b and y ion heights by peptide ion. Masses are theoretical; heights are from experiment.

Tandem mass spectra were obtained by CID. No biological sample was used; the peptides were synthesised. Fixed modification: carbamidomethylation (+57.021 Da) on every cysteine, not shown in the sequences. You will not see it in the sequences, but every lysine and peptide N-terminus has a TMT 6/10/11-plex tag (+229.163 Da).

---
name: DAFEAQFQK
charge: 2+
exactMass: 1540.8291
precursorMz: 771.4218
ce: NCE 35
m_z: [345.197, 376.276, 390.234, 416.234, 425.753, 490.274, 504.334, 563.303, 599.327, 651.403, 692.345, 763.382, 779.461, 850.498, 891.441, 979.541, 1038.509, 1126.609, 1166.568, 1197.646]
I: [46, 38, 3, 27, 1, 1, 34, 34, 1, 47, 98, 100, 16, 70, 47, 37, 31, 30, 26, 41]
assignment: ["b1", "y1", "y4(2+)", "b2", "y5(2+)", "y6(2+)", "y2", "b3", "y8(2+)", "y3", "b4", "b5", "y4", "y5", "b6", "y6", "b7", "y7", "b8", "y8"]

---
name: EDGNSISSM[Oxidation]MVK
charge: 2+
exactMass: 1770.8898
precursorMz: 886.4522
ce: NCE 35
m_z: [376.276, 474.240, 845.420, 927.484, 1298.665, 1396.629]
I: [50, 100, 75, 25, 75, 50]
assignment: ["y1", "b2", "b6", "y6", "y10", "b11"]

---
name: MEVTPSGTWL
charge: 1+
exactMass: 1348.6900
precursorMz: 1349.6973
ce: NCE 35
m_z: [490.253, 589.322, 660.335, 690.369, 761.383, 787.422, 874.454, 931.476, 989.494, 1032.523, 1218.603]
I: [46, 55, 14, 100, 10, 2, 14, 13, 22, 32, 14]
assignment: ["b2", "b3", "y6", "b4", "y7", "b5", "b6", "b7", "y9", "b8", "b9"]

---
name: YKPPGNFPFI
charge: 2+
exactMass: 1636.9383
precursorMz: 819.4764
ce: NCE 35
m_z: [279.170, 376.223, 393.234, 501.313, 523.292, 558.334, 623.363, 631.869, 680.395, 750.491, 753.929, 791.409, 847.544, 888.461, 1001.618, 1115.661, 1245.719, 1262.730]
I: [2, 10, 3, 2, 4, 28, 3, 100, 18, 44, 53, 10, 2, 37, 2, 13, 6, 35]
assignment: ["y2", "y3", "b1", "b5(2+)", "y4", "b6(2+)", "y9(2+)", "b7(2+)", "b8(2+)", "b2", "b9(2+)", "y7", "b3", "y8", "b5", "b6", "y9", "b7"]

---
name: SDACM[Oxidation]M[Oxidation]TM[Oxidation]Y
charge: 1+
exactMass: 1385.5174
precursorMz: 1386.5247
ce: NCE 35
m_z: [432.229, 503.266, 577.200, 663.297, 724.235, 810.332, 884.266, 955.303, 957.368, 1058.415, 1070.330, 1205.451]
I: [31, 13, 4, 40, 8, 25, 6, 19, 34, 49, 12, 100]
assignment: ["b2", "b3", "y4", "b4", "y5", "b5", "y6", "y7", "b6", "b7", "y8", "b8"]

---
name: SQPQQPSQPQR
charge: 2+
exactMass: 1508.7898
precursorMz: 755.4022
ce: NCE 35
m_z: [317.202, 400.230, 445.261, 528.289, 533.275, 542.314, 615.321, 670.372, 712.374, 798.431, 840.432, 968.491, 982.516, 1065.544, 1110.574, 1193.602, 1335.685]
I: [18, 17, 47, 3, 2, 2, 3, 17, 65, 57, 10, 4, 6, 100, 35, 8, 10]
assignment: ["b1", "y3", "b2", "y4", "y9(2+)", "b3", "y5", "b4", "y6", "b5", "y7", "y8", "b7", "y9", "b8", "y10", "b10"]

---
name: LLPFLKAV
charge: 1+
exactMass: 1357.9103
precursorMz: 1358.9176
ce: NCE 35
m_z: [456.338, 546.381, 553.391, 659.465, 700.460, 806.534, 813.544, 903.586, 1016.671, 1170.802, 1241.839]
I: [10, 7, 1, 6, 12, 2, 14, 100, 34, 96, 67]
assignment: ["b2", "y3", "b3", "y4", "b4", "y5", "b5", "y6", "y7", "b6", "b7"]

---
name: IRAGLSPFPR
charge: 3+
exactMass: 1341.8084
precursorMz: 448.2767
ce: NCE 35
m_z: [175.119, 210.124, 250.181, 258.650, 272.172, 285.700, 302.166, 314.211, 343.254, 370.753, 414.269, 419.240, 422.737, 462.795, 499.355, 500.788, 516.293, 536.329, 584.856, 603.325, 627.414, 716.409, 740.498, 773.430, 827.530, 844.468, 1071.651]
I: [12, 2, 17, 21, 22, 2, 8, 8, 5, 9, 47, 15, 3, 14, 2, 2, 76, 100, 17, 30, 1, 3, 2, 5, 4, 6, 2]
assignment: ["y1", "y3(2+)", "b2(2+)", "y4(2+)", "y2", "b3(2+)", "y5(2+)", "b4(2+)", "b1", "b5(2+)", "b6(2+)", "y3", "y8(2+)", "b7(2+)", "b2", "y9(2+)", "y4", "b8(2+)", "b9(2+)", "y5", "b4", "y6", "b5", "y7", "b6", "y8", "b8"]

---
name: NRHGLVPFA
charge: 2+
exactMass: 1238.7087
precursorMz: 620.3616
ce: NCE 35
m_z: [237.123, 334.176, 344.213, 347.701, 404.243, 433.245, 453.777, 500.314, 502.304, 575.838, 603.350, 637.373, 694.395, 740.409, 807.479, 896.510, 906.547]
I: [8, 46, 4, 8, 43, 6, 90, 9, 35, 60, 4, 4, 2, 6, 15, 3, 100]
assignment: ["y2", "y3", "b1", "b4(2+)", "b5(2+)", "y4", "b6(2+)", "b2", "b7(2+)", "b8(2+)", "y6", "b3", "b4", "y7", "b5", "y8", "b6"]